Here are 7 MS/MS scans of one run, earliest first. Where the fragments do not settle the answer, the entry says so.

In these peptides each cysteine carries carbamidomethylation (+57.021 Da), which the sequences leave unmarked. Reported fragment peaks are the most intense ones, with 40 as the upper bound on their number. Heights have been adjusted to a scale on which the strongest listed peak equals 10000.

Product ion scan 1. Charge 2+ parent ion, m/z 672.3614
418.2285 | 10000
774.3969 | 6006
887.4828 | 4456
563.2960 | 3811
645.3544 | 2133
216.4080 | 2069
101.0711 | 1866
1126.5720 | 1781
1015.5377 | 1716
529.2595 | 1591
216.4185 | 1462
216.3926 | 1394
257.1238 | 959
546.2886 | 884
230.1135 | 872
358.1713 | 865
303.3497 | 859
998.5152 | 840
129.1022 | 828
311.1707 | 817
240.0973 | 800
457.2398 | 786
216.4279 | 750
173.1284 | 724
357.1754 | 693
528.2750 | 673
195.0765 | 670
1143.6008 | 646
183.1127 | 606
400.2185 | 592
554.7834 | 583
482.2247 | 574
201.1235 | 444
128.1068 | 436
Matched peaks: 546.2886 y(4) | 645.3544 y(5) | 887.4828 y(7) | 1015.5377 y(9) | 400.2185 b(4) | 457.2398 b(5) | 528.2750 y(4)-H2O | 529.2595 y(4)-NH3 | 998.5152 y(9)-NH3 | 311.1707 b(3)-H2O | 230.1135 internal TAG
Leading candidate: NLTAGEIVEQ[Deamidated]LR
Confidence: 40%
Next best: NLTAGEIVEQ[Deamidated]IR [40%]
The I/L forms fit the peaks equally well.

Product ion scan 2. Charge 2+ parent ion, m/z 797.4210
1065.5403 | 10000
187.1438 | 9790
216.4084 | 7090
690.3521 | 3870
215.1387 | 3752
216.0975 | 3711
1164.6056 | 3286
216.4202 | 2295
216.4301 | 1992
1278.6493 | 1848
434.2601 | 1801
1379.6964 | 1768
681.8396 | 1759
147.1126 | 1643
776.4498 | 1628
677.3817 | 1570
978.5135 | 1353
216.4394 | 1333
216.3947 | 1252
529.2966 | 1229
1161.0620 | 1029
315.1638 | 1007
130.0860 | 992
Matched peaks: 147.1126 y(1) | 677.3817 y(6) | 776.4498 y(7) | 978.5135 y(9) | 1065.5403 y(10) | 1164.6056 y(11) | 1278.6493 y(12) | 1379.6964 y(13) | 690.3521 y(13)²⁺ | 215.1387 b(2) | 529.2966 b(5) | 130.0860 y(1)-NH3 | 681.8396 y(13)-NH3²⁺ | 187.1438 a(2) | 216.0975 internal TN | 315.1638 internal TNV
Leading candidate: TITNVSSDVKD[Methyl]SSVK
Confidence: 55%
Next best: TITNVSSDVK[Methyl]DSSVK [15%]
Too few site-determining ions to place the modification firmly.

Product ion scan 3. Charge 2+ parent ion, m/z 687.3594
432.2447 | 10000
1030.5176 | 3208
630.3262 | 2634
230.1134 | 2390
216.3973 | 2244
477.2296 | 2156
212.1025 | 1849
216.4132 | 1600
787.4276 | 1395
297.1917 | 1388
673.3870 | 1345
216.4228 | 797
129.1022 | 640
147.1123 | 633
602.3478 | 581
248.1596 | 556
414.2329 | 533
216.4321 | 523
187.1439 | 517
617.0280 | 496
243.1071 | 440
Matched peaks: 147.1123 y(1) | 248.1596 y(2) | 432.2447 y(4) | 602.3478 y(6) | 673.3870 y(7) | 787.4276 y(8) | 1030.5176 y(10) | 230.1134 b(3) | 129.1022 y(1)-H2O | 414.2329 y(4)-H2O | 212.1025 b(3)-H2O | 243.1071 internal NAG
Leading candidate: GATINENAGIPSTK selected as M+1
Confidence: 99%

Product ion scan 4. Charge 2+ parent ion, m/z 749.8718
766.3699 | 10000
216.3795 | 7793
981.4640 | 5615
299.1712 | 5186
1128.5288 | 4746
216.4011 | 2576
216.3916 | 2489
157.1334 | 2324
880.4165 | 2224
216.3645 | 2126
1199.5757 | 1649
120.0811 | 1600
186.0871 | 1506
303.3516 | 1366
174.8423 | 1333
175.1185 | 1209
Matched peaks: 766.3699 y(7) | 880.4165 y(8) | 981.4640 y(9) | 1128.5288 y(10) | 1199.5757 y(11) | 299.1712 b(3) | 157.1334 a(2) | 186.0871 internal NA | 120.0811 F immonium
Leading candidate: ALNAFTNPGTNSYK selected as M+1
Confidence: 90%

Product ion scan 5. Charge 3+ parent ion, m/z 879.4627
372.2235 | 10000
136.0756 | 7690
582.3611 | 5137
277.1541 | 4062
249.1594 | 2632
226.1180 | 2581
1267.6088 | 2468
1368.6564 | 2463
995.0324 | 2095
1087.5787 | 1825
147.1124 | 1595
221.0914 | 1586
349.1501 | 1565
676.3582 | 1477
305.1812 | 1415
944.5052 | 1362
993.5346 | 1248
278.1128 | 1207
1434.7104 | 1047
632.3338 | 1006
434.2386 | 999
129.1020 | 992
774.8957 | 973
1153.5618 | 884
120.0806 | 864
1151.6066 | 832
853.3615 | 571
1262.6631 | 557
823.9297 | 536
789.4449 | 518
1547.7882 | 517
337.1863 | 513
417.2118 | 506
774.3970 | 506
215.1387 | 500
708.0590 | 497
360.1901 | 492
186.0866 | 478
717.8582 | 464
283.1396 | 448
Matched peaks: 147.1124 y(1) | 372.2235 y(3) | 582.3611 y(5) | 1262.6631 y(11) | 1434.7104 y(13) | 717.8582 y(13)²⁺ | 1547.7882 y(14) | 774.3970 y(14)²⁺ | 823.9297 y(15)²⁺ | 944.5052 y(18)²⁺ | 995.0324 y(19)²⁺ | 1087.5787 y(21)²⁺ | 1151.6066 y(23)²⁺ | 129.1020 y(1)-H2O | 186.0866 internal GQ | 221.0914 internal GY | 226.1180 internal PQ | 278.1128 internal GYG | 349.1501 internal GYGA | 136.0756 Y immonium | 774.8957 y(14)²⁺ isotope
Leading candidate: LGYGAGQTGALVIGDHGQNMIPLPQK selected as M+1
Confidence: 90%

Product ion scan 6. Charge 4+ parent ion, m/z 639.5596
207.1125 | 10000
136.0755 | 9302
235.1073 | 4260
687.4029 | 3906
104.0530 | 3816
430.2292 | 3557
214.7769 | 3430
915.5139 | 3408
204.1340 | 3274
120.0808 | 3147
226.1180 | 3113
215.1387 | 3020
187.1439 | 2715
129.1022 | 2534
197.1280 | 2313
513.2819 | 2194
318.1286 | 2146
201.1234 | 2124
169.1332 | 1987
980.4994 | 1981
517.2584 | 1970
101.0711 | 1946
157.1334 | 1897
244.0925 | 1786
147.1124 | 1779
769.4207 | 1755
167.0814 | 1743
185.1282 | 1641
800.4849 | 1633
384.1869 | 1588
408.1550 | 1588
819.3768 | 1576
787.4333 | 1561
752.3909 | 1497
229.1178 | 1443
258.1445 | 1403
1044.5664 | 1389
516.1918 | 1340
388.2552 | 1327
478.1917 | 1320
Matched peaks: 147.1124 y(1) | 204.1340 y(2) | 430.2292 y(4) | 517.2584 y(5) | 819.3768 y(16)²⁺ | 215.1387 b(2) | 787.4333 b(8) | 129.1022 y(1)-H2O | 197.1280 b(2)-H2O | 769.4207 b(8)-H2O | 187.1439 a(2) | 258.1445 internal TVG | 384.1869 internal PQSA | 101.0711 Q immonium | 104.0530 M immonium | 136.0755 Y immonium
Leading candidate: ITVGPVGYMPQSAPSMGVELSPEGK, carrying an aluminium ion in place of three protons (+23.958 Da) at an undetermined site
Confidence: 40%

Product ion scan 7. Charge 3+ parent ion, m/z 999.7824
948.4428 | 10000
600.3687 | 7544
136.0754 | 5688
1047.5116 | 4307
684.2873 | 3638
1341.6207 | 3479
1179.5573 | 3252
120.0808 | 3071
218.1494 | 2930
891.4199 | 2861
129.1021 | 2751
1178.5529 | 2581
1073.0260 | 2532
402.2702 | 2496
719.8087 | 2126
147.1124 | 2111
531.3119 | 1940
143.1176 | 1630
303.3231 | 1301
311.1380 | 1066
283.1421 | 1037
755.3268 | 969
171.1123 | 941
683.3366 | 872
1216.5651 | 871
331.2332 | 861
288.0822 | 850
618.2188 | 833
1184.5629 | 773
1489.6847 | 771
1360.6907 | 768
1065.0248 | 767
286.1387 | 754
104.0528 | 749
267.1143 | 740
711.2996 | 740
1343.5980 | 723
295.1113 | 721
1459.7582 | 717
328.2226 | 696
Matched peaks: 147.1124 y(1) | 218.1494 y(2) | 331.2332 y(3) | 402.2702 y(4) | 531.3119 y(5) | 891.4199 y(8) | 948.4428 y(9) | 1047.5116 y(10) | 1178.5529 y(11) | 1341.6207 y(12) | 171.1123 b(2) | 129.1021 y(1)-H2O | 143.1176 a(2) | 267.1143 internal YM-CO | 283.1421 internal FY-CO | 295.1113 internal YM | 311.1380 internal FY | 104.0528 M immonium | 120.0808 F immonium | 136.0754 Y immonium | 1179.5573 y(11) isotope
Leading candidate: GLLEGKYDDMN[Deamidated]EAAFYMVGNMDEAIAK selected as M+1
Confidence: 85%

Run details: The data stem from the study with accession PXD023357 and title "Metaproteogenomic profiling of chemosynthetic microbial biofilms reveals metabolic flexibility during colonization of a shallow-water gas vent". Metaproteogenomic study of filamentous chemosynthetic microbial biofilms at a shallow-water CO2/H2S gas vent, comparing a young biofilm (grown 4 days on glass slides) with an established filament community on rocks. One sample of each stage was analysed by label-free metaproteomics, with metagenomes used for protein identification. Proteolysis: trypsin.